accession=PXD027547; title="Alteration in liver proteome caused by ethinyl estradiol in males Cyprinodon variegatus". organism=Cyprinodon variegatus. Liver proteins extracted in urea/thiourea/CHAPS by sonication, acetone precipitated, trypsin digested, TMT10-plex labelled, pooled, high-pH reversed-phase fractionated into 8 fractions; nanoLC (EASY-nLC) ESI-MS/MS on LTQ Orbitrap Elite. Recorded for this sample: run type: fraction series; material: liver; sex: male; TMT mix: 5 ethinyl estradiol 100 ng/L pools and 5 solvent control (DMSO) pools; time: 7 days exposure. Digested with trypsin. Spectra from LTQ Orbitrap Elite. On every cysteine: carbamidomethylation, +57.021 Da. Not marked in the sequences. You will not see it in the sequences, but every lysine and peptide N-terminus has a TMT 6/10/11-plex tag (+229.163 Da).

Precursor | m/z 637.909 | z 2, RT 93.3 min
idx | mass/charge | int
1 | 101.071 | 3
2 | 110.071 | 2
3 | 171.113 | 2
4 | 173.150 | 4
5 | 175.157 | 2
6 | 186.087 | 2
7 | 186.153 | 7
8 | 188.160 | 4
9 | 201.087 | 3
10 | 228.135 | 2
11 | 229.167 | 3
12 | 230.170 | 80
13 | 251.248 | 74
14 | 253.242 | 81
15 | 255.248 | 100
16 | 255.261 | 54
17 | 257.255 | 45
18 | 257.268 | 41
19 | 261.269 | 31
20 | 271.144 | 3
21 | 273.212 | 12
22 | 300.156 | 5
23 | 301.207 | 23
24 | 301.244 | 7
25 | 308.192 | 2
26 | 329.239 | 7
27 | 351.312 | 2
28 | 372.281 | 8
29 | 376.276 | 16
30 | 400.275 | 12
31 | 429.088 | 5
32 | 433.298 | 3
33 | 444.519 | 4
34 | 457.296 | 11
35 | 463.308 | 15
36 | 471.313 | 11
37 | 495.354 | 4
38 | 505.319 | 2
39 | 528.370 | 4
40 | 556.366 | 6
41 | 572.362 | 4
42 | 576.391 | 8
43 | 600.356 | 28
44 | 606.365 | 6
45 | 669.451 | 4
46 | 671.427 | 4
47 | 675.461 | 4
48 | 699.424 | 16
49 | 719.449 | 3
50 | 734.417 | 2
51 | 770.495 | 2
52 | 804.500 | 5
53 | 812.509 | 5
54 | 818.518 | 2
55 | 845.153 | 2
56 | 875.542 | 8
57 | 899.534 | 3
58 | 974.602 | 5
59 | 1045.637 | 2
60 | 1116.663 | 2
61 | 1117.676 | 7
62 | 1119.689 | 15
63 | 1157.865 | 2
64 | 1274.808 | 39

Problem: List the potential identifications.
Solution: {"AVAEVISK": "99%"}

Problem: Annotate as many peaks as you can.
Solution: 230.170 tag ion; 1274.808 precursor; 600.356 b4; 301.207 b1; 376.276 y1; 699.424 b5; 463.308 y2; 400.275 b2; 273.212 a1; 471.313 b3; 576.391 y3; 875.542 y6; 372.281 a2; 974.602 y7; 300.156 internal VAE; 804.500 y5; 812.509 b6; 675.461 y4; 671.427 a5; 572.362 a4; 899.534 b7